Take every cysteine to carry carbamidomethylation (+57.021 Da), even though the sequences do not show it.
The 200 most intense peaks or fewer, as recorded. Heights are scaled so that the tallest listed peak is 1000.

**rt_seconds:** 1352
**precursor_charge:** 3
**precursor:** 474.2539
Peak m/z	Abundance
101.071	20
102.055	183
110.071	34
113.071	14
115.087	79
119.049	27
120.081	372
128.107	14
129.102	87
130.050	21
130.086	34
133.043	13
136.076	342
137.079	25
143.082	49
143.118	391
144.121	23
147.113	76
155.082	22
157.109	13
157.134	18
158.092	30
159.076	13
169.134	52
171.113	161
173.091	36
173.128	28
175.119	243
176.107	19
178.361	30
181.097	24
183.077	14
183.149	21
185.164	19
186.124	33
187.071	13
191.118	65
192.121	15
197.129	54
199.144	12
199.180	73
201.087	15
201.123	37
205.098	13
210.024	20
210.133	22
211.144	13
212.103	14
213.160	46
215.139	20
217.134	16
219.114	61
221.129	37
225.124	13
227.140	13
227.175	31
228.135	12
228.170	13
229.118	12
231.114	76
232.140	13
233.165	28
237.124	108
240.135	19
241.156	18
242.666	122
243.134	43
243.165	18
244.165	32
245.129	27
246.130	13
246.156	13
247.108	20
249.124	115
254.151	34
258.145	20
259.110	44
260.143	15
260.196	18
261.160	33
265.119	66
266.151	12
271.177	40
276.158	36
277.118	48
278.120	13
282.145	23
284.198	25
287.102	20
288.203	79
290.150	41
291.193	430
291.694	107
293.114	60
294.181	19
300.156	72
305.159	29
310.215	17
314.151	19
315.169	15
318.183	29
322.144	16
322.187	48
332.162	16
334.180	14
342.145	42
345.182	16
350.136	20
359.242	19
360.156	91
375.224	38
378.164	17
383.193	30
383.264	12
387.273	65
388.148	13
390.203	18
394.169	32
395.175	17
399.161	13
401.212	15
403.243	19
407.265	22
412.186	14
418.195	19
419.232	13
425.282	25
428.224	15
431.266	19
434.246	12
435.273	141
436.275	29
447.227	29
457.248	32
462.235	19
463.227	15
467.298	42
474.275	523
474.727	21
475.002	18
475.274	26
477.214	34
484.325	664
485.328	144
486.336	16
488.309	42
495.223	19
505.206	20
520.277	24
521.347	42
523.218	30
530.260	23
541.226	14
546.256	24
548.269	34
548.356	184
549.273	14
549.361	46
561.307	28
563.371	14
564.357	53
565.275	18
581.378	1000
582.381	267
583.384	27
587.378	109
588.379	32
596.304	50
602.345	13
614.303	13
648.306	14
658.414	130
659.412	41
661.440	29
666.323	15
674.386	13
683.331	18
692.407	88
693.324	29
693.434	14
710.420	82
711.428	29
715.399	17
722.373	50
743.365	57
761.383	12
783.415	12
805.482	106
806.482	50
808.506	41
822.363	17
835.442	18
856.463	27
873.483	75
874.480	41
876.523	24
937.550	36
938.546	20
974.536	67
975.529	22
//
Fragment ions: immonium E (102.055); immonium F (120.081); immonium Y (136.076); immonium Y iso1 (137.079); a(2)+ (143.118); a(2)+ iso1 (144.121); y(1)-H2O+ (157.109); y(1)-NH3+ (158.092); internal PV-CO (169.134); b(2)+ (171.113); y(1)+ (175.119); internal VL-CO (185.164); internal PV (197.129); internal VL (213.160); internal LE-CO (215.139); internal FT-CO (221.129); internal LE-H2O (225.124); internal FT-H2O (231.114); internal TY-CO (237.124); y(4)++ (242.666); internal LE (243.134); y(4)++ iso1 (243.165); internal TY-H2O (247.108); internal FT (249.124); internal EF-H2O (259.110); internal TY (265.119); y(2)-NH3+ (271.177); internal EF (277.118); internal EF iso1 (278.120); b(3)-H2O+ (282.145); y(2)+ (288.203); y(5)++ (291.193); y(5)++ iso1 (291.694); internal YE (293.114); internal PPV (294.181); b(3)+ (300.156); internal PVL (310.215); internal EFT-H2O (360.156); internal EFT (378.164); y(3)+ (387.273); internal LEF (390.203); internal PPVL (407.265); internal FTY (412.186); a(4)+ (419.232); b(4)+ (447.227); y(4)-NH3+ (467.298); y(4)+ (484.325); y(4)+ iso1 (485.328); a(5)+ (520.277); b(5)-H2O+ (530.260); b(5)+ (548.269); b(5)+ iso1 (549.273); y(9)++ (561.307); y(5)-NH3+ (564.357); y(5)+ (581.378); y(5)+ iso1 (582.381); y(5)+ iso2 (583.384); y(6)-H2O+ (692.407); b(6)-H2O+ (693.324); y(6)+ (710.420); y(6)+ iso1 (711.428); b(7)-H2O+ (822.363); y(7)-NH3+ (856.463); y(7)+ (873.483); y(7)+ iso1 (874.480); y(8)+ (974.536)
Match: GLEFTYEPPVLR
ID confidence: 99%
Not ruled out: none
Modified residues: none; Elemental formula: C67H101N15O19; Precursor error: +0.0 ppm; Bonds covered: 10 of 11; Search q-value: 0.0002; Organism: Vibrio cholerae; Neutral mass: 1419.740 Da; Order not shown by the fragments: G1-L2

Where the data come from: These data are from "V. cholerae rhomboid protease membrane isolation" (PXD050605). Origin (species): Vibrio cholerae O1 biovar El Tor str. N16961. Sample conditions: strain: N16961; material: membrane fraction; fraction: gel band 10. The digestion used trypsin. Instrument = Orbitrap Fusion Lumos.